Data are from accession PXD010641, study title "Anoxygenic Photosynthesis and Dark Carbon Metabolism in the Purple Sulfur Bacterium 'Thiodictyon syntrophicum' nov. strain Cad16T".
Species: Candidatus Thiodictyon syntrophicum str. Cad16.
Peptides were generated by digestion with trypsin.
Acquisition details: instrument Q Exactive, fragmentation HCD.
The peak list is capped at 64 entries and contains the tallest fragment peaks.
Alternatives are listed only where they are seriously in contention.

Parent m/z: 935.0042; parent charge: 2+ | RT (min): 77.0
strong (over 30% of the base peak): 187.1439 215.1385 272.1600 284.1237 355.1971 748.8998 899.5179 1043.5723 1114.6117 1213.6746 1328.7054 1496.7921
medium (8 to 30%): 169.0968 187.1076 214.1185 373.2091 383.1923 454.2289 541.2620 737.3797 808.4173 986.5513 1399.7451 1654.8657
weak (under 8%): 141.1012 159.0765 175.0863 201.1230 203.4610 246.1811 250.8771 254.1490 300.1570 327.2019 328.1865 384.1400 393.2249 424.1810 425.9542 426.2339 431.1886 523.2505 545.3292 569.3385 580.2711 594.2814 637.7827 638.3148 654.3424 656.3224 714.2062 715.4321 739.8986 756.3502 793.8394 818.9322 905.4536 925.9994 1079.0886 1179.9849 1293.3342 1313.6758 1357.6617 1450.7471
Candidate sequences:
#1 TIGTPADVAGSPSGLADLVK (secure, 99%)
Chemical formula: C81H137N21O29
Calculated mass: 1867.9891 Da
Matched intensity: 85%
Backbone bonds with an ion: 13 of 19
Residues the ladder does not order: T1-I2, P12-S13, G14-L15, A16-L18, V19-K20
Assigned peaks: int(PA-CO) at 141.1012 | int(GT) at 159.0765 | int(PA) at 169.0968 | a2 at 187.1439 | b2 at 215.1385 | y2 at 246.1811 | b3-H2O at 254.1490 | b3 at 272.1600 | int(PAD) at 284.1237 | int(LAD) at 300.1570 | int(DLV) at 328.1865 | b4-H2O at 355.1971 | b4 at 373.2091 | int(PADV) at 383.1923 | int(PSGLA) at 426.2339 | int(PADVA) at 454.2289 | int(PSGLAD) at 541.2620 | y5 at 545.3292 | b7-H2O at 638.3148 | b7 at 656.3224 | y7 at 715.4321 | b8-H2O at 737.3797 | y16-H2O^2+ at 739.8986 | y16^2+ at 748.8998 | b9-H2O at 808.4173 | y18-H2O^2+ at 818.9322 | y9 at 899.5179 | prec-H2O^2+ at 925.9994 | y10 at 986.5513 | y11 at 1043.5723 | y12 at 1114.6117 | y13 at 1213.6746 | y14 at 1328.7054 | y15 at 1399.7451 | y16 at 1496.7921 | y18 at 1654.8657